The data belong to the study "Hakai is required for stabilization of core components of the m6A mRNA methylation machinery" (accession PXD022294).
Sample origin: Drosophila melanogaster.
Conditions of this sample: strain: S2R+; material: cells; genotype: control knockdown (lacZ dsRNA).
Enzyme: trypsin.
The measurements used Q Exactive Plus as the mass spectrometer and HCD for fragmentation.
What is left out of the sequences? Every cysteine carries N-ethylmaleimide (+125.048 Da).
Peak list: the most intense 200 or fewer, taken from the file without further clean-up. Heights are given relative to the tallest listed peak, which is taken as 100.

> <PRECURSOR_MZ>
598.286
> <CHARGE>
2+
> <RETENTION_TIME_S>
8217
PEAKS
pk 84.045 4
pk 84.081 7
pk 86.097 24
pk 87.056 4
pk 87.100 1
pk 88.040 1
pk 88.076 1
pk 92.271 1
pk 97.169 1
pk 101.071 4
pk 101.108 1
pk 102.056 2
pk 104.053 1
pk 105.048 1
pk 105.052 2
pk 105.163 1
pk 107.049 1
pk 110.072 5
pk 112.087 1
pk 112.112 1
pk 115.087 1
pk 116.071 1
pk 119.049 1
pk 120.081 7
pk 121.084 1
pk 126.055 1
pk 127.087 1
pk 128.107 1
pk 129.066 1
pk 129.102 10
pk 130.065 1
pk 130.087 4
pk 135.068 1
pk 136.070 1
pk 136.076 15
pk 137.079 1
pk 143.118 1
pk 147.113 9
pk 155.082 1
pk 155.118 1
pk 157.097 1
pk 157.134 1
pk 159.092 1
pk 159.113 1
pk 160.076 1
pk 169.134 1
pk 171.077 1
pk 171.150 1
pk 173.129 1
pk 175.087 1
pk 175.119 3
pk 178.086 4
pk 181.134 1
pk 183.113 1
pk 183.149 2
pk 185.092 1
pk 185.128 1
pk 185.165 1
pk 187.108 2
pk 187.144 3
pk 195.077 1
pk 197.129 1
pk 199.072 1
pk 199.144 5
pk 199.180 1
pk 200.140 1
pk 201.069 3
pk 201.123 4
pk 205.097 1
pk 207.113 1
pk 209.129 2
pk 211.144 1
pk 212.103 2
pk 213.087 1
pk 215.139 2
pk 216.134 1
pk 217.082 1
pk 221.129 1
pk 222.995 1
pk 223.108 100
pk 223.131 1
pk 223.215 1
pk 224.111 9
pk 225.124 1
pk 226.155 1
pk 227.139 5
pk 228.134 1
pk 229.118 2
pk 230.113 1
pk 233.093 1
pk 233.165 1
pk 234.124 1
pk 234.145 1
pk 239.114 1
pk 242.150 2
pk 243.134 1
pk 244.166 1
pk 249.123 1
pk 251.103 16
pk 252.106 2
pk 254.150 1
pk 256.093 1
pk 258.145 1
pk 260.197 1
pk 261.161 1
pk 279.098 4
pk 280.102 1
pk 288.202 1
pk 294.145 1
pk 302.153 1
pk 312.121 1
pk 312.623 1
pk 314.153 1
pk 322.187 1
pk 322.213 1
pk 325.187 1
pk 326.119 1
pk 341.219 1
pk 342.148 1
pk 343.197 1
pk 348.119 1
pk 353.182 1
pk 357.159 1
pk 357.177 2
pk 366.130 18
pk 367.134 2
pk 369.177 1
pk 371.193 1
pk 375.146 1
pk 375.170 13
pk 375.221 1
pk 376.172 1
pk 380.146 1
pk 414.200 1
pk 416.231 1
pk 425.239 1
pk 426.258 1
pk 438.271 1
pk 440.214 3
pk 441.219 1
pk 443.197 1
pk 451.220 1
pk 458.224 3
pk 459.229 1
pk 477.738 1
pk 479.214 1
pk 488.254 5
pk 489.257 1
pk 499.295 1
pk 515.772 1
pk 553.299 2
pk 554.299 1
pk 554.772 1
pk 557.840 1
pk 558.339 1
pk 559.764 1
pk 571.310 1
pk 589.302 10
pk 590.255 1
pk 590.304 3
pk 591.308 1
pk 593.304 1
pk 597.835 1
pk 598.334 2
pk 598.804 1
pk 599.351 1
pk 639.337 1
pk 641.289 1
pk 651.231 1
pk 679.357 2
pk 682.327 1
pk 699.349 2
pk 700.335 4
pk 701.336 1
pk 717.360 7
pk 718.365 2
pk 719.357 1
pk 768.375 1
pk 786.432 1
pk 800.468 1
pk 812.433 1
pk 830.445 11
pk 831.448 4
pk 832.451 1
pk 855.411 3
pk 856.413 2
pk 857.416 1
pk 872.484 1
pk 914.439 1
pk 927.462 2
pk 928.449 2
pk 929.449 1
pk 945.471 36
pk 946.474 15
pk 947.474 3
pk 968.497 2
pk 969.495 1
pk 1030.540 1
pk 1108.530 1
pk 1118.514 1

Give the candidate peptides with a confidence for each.
SYDLQTLCK
Probability: 0.99

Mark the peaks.
- 147.113: y1 +K
- 375.170: y2 +C
- 488.254: y3 +L
- 589.302: y4 +T
- 717.360: y5 +Q
- 830.445: y6 +L
- 945.471: y7 +D
- 1108.530: y8 +Y
- 554.772: y8(2+)
- 251.103: b2 +SY
- 366.130: b3 +D
- 479.214: b4 +L
- 129.102: y1-H2O
- 130.087: y1-NH3
- 357.159: y2-H2O
- 699.349: y5-H2O
- 700.335: y5-NH3
- 812.433: y6-H2O
- 927.462: y7-H2O
- 928.449: y7-NH3
- 233.093: b2-H2O
- 348.119: b3-H2O
- 223.108: a2
- 451.220: a4
- 187.144: int(TL-CO)
- 197.129: int(TL-H2O)
- 201.123: int(DL-CO)
- 212.103: int(QT-H2O)
- 215.139: int(TL)
- 229.118: int(DL)
- 230.113: int(QT)
- 242.150: int(LQ)
- 279.098: int(YD)
- 314.153: int(LC-CO)
- 325.187: int(LQT-H2O)
- 342.148: int(LC)
- 343.197: int(LQT)
- 357.177: int(DLQ)
- 443.197: int(TLC)
- 458.224: int(DLQT)
- 84.045: imm(Q-NH3)
- 84.081: imm(K-NH3)
- 86.097: imm(L/I)
- 88.040: imm(D)
- 101.071: imm(Q)
- 101.108: imm(K)
- 136.076: imm(Y)
- 87.100: imm(L/I) 13C
- 137.079: imm(Y) 13C
- 224.111: a2 13C
- 252.106: b2 13C
- 280.102: int(YD) 13C
- 367.134: b3 13C
- 376.172: y2 13C
- 459.229: int(DLQT) 13C
- 489.257: y3 13C
- 590.304: y4 13C
- 591.308: y4 13C2
- 701.336: y5-NH3 13C
- 718.365: y5 13C
- 831.448: y6 13C
- 832.451: y6 13C2
- 929.449: y7-NH3 13C
- 946.474: y7 13C
- 947.474: y7 13C2

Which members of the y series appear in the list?
y1, y2, y3, y4, y5, y6, y7 and y8.

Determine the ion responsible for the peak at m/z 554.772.
That peak, m/z 554.772, is y8(2+): the last 8 residues (YDLQTLCK), charge 2+.

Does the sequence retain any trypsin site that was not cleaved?
Zero.